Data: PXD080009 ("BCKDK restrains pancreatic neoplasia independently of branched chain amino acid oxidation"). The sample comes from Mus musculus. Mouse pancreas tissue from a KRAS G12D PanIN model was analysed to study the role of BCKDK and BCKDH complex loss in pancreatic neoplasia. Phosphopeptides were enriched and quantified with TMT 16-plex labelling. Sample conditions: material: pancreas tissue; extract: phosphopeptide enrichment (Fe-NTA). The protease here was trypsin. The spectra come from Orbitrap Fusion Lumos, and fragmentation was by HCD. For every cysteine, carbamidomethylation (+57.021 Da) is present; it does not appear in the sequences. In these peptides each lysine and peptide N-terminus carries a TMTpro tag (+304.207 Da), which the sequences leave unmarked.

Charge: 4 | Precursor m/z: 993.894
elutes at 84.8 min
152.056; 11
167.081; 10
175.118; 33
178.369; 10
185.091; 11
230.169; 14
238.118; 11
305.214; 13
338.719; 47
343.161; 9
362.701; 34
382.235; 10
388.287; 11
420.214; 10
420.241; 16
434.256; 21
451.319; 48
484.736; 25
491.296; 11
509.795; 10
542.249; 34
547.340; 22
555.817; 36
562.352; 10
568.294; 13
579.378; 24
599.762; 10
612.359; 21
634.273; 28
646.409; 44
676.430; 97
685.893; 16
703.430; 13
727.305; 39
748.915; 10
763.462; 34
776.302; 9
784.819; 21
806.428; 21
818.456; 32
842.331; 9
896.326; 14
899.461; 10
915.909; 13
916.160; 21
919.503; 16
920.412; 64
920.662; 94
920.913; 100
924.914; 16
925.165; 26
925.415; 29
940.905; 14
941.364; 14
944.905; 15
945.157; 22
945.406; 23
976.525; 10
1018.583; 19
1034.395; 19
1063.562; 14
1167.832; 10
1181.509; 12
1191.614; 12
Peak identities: y(13)-H3PO4²⁺ at 727.305, b(4)²⁺ at 555.817, y(6)²⁺ at 362.701, y(9)²⁺ at 542.249, y(1) at 175.118, y(11)-H3PO4²⁺ at 634.273, y(8)²⁺ at 484.736, b(5)²⁺ at 612.359, b(9)-H3PO4²⁺ at 806.428, y(14)-H3PO4²⁺ at 784.819, b(1) at 420.241, b(6)²⁺ at 685.893, y(5) at 568.294, tag ion at 305.214, b(3)²⁺ at 491.296, b(11)-H3PO4²⁺ at 899.461, y(10)²⁺ at 599.762, y(7)²⁺ at 420.214, b(8)-H3PO4²⁺ at 748.915, y(15)-H3PO4²⁺ at 842.331
Match: DKEEIFGS[+79.9663]DADS[+79.9663]EDDADS[+79.9663]DDEDRGQAHR
ID confidence: 95%
Mods: phosphorylation on S8, phosphorylation on S12 and phosphorylation on S18
Formula: C138[13C]14H235N40[15N]4O74P3
Calculated mass: 3971.5542 Da
Share of listed intensity explained: 28%
Cleavages seen: 12 of 27
Protein: RNA polymerase II-associated factor 1 homolog (Paf1, Q8K2T8)
Residues: 449-476
Residues the ladder does not order: K2-E3, G7-S18, G24-H27